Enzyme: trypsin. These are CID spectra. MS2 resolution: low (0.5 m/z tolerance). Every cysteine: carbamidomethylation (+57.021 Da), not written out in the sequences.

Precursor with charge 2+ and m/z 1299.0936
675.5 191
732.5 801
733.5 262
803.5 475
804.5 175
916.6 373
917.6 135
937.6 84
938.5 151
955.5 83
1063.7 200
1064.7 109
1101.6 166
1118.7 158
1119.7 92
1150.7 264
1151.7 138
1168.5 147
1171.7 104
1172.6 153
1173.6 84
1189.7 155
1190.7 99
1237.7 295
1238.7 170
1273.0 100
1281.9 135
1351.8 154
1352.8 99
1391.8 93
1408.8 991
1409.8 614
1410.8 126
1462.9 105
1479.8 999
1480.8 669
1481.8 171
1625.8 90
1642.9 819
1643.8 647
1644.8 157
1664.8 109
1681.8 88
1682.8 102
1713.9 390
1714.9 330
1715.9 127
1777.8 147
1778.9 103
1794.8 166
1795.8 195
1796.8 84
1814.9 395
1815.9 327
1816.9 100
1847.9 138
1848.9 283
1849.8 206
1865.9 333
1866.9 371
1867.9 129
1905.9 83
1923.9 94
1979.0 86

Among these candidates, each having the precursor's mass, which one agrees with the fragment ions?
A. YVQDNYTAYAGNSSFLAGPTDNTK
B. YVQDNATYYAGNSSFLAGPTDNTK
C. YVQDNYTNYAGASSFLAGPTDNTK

The answer is A.

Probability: 99%
Assigned peaks:
675.5: y6
732.5: y7
733.5: y7+i
803.5: y8
804.5: y8+i
916.6: y9
917.6: y9+i
937.6: b8-H2O
938.5: b8-NH3
955.5: b8
1063.7: y10
1064.7: y10+i
1101.6: b9-NH3
1118.7: b9
1119.7: b9+i
1150.7: y11
1151.7: y11+i
1171.7: b10-H2O
1172.6: b10-NH3
1173.6: b10-NH3+i
1189.7: b10
1190.7: b10+i
1237.7: y12
1238.7: y12+i
1351.8: y13
1352.8: y13+i
1391.8: y14-NH3
1408.8: y14
1409.8: y14+i
1479.8: y15
1480.8: y15+i
1642.9: y16
1643.8: y16+i
1664.8: b15-NH3
1681.8: b15
1682.8: b15+i
1713.9: y17
1714.9: y17+i
1777.8: b16-NH3
1778.9: b16-NH3+i
1794.8: b16
1795.8: b16+i
1814.9: y18
1815.9: y18+i
1847.9: b17-H2O
1848.9: b17-NH3
1849.8: b17-NH3+i
1865.9: b17
1866.9: b17+i
1905.9: b18-NH3